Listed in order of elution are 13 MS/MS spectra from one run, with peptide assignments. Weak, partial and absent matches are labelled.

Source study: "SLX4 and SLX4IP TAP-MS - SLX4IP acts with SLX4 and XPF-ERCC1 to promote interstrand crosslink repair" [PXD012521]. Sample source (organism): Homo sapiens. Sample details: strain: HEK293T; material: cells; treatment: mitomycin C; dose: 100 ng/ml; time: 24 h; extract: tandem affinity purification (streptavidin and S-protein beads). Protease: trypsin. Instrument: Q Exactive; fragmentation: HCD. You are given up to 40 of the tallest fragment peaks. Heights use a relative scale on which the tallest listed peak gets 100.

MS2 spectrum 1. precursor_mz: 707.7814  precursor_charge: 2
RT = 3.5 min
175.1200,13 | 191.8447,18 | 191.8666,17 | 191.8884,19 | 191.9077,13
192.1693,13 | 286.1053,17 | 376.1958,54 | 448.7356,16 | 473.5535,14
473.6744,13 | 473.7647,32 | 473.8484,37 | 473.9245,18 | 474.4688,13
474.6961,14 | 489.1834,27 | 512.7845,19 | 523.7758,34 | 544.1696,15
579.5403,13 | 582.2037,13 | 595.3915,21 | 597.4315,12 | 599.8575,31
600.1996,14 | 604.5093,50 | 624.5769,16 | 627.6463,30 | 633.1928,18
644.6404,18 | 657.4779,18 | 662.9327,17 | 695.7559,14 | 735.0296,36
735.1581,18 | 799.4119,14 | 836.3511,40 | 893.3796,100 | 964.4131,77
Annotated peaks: y1 = 175.1200, y4 = 376.1958, y10 = 836.3511, y11 = 893.3796, y12 = 964.4131, b3-H2O = 286.1053
Candidate sequences: {"SDTM(+15.99)AGGGGSSDGSGR": "90%"}
Chemical formula: C50H83N19O27S
Bonds covered: 5 of 15

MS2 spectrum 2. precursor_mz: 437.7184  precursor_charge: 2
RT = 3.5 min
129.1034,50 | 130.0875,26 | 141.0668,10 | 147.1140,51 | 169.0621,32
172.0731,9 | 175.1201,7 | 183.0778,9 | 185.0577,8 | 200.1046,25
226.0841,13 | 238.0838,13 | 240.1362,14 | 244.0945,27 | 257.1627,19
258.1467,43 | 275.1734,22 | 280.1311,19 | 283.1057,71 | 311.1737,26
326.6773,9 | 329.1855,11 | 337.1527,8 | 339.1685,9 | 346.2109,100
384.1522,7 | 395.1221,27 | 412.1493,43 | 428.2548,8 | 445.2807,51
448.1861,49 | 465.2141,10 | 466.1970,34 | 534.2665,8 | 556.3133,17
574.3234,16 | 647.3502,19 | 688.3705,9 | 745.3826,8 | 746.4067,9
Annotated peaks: y1 = 147.1140, y2 = 275.1734, y3 = 346.2109, y4 = 445.2807, y5 = 574.3234, y6 = 688.3705, y7 = 745.3826, y1-H2O = 129.1034, y1-NH3 = 130.0875, y2-H2O = 257.1627, y2-NH3 = 258.1467, y3-NH3 = 329.1855, y4-NH3 = 428.2548, y5-H2O = 556.3133, b2-H2O = 169.0621, b3-H2O = 283.1057, b4-H2O = 412.1493, GN internal = 172.0731, AQ internal = 200.1046, NE-H2O internal = 226.0841, NE internal = 244.0945
Candidate sequences: {"EGNEVAQK": "90%"}
Chemical formula: C35H59N11O15
Bonds covered: 7 of 7

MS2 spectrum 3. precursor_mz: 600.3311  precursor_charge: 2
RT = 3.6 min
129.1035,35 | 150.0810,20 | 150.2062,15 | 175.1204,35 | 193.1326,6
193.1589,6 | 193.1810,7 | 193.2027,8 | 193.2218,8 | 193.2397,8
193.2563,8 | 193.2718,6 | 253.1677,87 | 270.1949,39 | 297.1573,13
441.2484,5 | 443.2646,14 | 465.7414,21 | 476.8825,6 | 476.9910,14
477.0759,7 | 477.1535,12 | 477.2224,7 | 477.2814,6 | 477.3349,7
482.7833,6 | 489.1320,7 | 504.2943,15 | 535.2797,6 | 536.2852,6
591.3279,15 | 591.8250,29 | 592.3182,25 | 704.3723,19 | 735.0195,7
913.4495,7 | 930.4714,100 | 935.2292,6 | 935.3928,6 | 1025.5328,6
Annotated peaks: y1 = 175.1204, y4 = 504.2943, y6 = 704.3723, y8 = 930.4714, y8^2 = 465.7414, b2 = 270.1949, b9 = 1025.5328, y8-NH3 = 913.4495, y9-NH3^2 = 535.2797, b2-NH3 = 253.1677, precursor-H2O^2 = 591.3279, precursor-NH3^2 = 591.8250
Candidate sequences: {"IRPEAENKSR": "90%"}
Chemical formula: C49H86N18O17
Bonds covered: 4 of 9

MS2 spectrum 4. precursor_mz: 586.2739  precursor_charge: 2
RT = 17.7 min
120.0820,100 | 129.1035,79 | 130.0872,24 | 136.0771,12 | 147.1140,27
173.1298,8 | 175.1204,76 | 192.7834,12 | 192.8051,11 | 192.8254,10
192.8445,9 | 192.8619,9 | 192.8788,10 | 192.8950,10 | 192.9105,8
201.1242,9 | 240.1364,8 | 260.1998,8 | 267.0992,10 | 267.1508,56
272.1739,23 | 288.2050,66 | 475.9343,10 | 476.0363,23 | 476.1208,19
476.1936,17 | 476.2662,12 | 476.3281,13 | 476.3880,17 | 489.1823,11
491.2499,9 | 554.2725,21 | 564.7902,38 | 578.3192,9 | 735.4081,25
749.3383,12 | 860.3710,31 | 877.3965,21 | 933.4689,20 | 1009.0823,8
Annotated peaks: y1 = 147.1140, y4 = 491.2499, y6 = 749.3383, y7 = 877.3965, y1-H2O = 129.1035, y1-NH3 = 130.0872, y7-NH3 = 860.3710, a2 = 267.1508, imm. F = 120.0820
Candidate sequences: {"FFQEENTEK": "85%"}
Chemical formula: C52H74N12O19
Bonds covered: 4 of 8

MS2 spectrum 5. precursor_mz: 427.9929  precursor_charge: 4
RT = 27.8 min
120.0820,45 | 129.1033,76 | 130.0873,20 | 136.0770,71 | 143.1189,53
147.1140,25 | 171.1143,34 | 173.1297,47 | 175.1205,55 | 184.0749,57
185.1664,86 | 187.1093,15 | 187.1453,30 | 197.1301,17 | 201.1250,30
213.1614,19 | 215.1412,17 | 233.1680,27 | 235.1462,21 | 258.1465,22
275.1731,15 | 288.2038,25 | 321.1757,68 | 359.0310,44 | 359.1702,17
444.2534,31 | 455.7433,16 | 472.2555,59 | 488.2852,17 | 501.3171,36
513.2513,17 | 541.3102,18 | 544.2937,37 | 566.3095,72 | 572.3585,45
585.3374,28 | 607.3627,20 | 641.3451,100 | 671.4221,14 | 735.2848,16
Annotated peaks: y1 = 147.1140, y2 = 275.1731, y5 = 566.3095, y8^2 = 455.7433, b3 = 359.1702, b4 = 472.2555, b5 = 585.3374, y1-H2O = 129.1033, y1-NH3 = 130.0873, y2-NH3 = 258.1465
Candidate sequences: {"DRSILTLSKEPGHQK": "99%"}
Chemical formula: C73H125N23O24
Bonds covered: 7 of 14

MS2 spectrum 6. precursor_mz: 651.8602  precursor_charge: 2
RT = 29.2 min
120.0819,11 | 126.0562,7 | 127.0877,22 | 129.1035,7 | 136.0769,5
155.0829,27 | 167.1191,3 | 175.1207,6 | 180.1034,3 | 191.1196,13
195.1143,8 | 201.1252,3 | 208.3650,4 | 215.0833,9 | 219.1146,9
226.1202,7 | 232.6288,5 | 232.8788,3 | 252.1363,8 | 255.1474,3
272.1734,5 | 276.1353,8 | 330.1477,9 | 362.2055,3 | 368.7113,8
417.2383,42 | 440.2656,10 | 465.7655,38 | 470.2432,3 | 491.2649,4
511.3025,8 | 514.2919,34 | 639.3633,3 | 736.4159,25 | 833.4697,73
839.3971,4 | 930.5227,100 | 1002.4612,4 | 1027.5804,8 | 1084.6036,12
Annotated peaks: y7 = 833.4697, y7^2 = 417.2383, y8 = 930.5227, y8^2 = 465.7655, b2 = 226.1202, b4 = 470.2432, y1-H2O = 129.1035, imm. F = 120.0819
Candidate sequences: {"QPFPRDVGKMK": "60%"}

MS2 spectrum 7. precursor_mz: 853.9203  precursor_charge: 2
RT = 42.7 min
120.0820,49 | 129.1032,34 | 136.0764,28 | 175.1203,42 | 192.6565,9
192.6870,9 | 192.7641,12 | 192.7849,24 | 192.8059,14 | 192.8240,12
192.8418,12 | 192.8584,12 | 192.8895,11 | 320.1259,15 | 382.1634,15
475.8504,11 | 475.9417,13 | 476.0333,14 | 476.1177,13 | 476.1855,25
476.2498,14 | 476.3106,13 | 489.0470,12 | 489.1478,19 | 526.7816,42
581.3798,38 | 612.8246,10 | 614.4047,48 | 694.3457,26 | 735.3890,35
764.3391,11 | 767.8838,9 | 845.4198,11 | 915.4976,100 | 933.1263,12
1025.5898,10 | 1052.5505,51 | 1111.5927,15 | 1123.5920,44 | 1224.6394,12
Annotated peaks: y1 = 175.1203, y6 = 614.4047, y9 = 915.4976, y10 = 1052.5505, y10^2 = 526.7816, y11 = 1123.5920, y12 = 1224.6394, y12^2 = 612.8246, y14^2 = 767.8838, b3 = 320.1259, imm. F = 120.0820, imm. Y = 136.0764
Candidate sequences: {"GDFYTAHGEDALLAAR": "99%"}
Chemical formula: C75H111N21O25
Bonds covered: 8 of 15

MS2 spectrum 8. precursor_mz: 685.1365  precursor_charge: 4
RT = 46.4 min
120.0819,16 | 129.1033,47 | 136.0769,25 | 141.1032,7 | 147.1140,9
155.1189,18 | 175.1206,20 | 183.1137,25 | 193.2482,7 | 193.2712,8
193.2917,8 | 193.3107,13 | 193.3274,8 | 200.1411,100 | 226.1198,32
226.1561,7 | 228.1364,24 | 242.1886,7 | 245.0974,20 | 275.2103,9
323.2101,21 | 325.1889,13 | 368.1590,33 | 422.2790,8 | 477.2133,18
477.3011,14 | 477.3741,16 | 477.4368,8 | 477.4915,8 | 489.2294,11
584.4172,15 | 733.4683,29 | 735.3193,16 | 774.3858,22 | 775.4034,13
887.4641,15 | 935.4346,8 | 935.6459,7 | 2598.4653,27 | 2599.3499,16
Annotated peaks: y1 = 147.1140, y2 = 275.2103, y5 = 584.4172, b2 = 228.1364, b3 = 325.1889, y1-H2O = 129.1033, a2 = 200.1411, PPK internal = 323.2101, PPKV internal = 422.2790, imm. Y = 136.0769
Candidate sequences: {"NLPPKVPITPMPQYSIM(+15.99)ETPVLKK": "65%", "NLPPKVPITPM(+15.99)PQYSIMETPVLKK": "25%"}
Too few site-determining ions to place the modification firmly.

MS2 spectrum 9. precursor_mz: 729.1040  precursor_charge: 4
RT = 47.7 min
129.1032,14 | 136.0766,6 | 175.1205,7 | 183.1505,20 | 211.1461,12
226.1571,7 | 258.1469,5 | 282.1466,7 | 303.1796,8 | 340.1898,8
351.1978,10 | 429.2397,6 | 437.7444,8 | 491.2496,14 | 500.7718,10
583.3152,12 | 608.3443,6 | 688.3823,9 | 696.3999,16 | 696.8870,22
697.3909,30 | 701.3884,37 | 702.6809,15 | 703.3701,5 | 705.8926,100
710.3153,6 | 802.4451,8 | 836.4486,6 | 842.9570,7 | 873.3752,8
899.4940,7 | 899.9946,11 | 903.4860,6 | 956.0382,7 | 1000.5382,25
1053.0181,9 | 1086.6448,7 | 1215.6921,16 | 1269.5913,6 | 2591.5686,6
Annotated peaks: none made
Candidate sequences: no reliable match

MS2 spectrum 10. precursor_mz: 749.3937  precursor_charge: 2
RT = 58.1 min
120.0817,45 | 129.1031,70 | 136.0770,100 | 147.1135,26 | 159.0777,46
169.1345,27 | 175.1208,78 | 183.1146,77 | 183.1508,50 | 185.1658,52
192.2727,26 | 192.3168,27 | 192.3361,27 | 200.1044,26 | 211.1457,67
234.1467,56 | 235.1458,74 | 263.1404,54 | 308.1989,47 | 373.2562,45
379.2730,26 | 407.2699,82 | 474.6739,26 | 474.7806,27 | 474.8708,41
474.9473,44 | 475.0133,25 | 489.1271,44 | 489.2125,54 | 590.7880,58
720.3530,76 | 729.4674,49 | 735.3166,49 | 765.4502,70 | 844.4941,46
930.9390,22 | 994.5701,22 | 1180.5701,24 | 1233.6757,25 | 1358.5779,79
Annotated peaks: y1 = 147.1135, y2 = 234.1467, y7 = 765.4502, b2 = 159.0777, y1-H2O = 129.1031, imm. F = 120.0817
Candidate sequences: {"SAAQM(+15.99)EVASFLLSK": "90%"}
Chemical formula: C65H108N16O22S
Bonds covered: 4 of 13

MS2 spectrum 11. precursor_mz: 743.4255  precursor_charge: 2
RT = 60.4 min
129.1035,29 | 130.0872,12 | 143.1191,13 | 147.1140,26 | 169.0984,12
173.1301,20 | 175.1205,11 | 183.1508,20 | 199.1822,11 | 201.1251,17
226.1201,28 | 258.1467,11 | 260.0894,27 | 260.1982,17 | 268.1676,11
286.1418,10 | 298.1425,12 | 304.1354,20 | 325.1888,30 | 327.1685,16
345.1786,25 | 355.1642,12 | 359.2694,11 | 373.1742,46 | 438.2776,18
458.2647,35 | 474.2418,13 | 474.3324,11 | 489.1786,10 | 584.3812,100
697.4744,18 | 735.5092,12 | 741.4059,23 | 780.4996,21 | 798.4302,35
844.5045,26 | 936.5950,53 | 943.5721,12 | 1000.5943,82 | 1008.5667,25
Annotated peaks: y1 = 147.1140, y2 = 260.1982, y3 = 359.2694, y5 = 584.3812, y7 = 844.5045, y8 = 943.5721, y9 = 1000.5943, b2 = 201.1251, b4 = 373.1742, y1-H2O = 129.1035, y1-NH3 = 130.0872, y7-CH4SO = 780.4996, y9-CH4SO = 936.5950, b3-H2O = 298.1425, b4-H2O = 355.1642, a2 = 173.1301, a4 = 345.1786, PQ internal = 226.1201, SDG internal = 260.0894, DGI internal = 286.1418, GVM(+15.99) internal = 304.1354, PQV internal = 325.1888, LPQV internal = 438.2776
Candidate sequences: {"LSDGIGVM(+15.99)LPQVLK": "99%"}
Chemical formula: C66H116N16O20S
Bonds covered: 9 of 13

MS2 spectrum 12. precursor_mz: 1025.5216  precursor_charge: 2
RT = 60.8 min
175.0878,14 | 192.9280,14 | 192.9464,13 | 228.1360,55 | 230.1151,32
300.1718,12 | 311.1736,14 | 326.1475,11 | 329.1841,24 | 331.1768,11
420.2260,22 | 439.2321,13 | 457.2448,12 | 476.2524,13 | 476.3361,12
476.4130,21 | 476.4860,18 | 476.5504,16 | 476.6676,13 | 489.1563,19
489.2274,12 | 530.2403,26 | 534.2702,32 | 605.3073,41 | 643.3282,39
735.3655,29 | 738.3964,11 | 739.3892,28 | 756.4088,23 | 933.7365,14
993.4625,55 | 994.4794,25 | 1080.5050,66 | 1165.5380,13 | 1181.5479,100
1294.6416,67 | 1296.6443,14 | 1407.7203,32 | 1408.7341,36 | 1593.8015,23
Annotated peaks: none made
Candidate sequences: unassigned

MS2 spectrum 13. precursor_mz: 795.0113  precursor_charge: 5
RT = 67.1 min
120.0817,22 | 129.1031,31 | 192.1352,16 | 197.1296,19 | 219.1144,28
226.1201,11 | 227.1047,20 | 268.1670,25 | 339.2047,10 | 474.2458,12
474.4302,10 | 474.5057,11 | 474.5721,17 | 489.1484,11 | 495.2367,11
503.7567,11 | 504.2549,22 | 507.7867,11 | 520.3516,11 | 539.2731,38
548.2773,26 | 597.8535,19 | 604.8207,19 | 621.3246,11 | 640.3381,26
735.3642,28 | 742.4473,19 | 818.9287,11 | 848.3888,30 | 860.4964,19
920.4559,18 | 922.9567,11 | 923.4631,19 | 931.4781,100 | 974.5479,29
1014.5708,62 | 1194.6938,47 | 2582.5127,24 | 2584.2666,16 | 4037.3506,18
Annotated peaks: y4 = 520.3516, y7 = 860.4964, y9 = 1014.5708, y9^2 = 507.7867, y16^2 = 931.4781, y16^3 = 621.3246, b9 = 923.4631, b11^2 = 548.2773, b12^2 = 604.8207, b13^2 = 640.3381, y1-H2O = 129.1031, y16-NH3^2 = 922.9567, b10-H2O^2 = 503.7567, b11-H2O^2 = 539.2731, PQ internal = 226.1201, PE internal = 227.1047, imm. F = 120.0817
Candidate sequences: {"QSKPQPDAATALAITADSETLPESEKYNPGPQDFLLK": "60%"}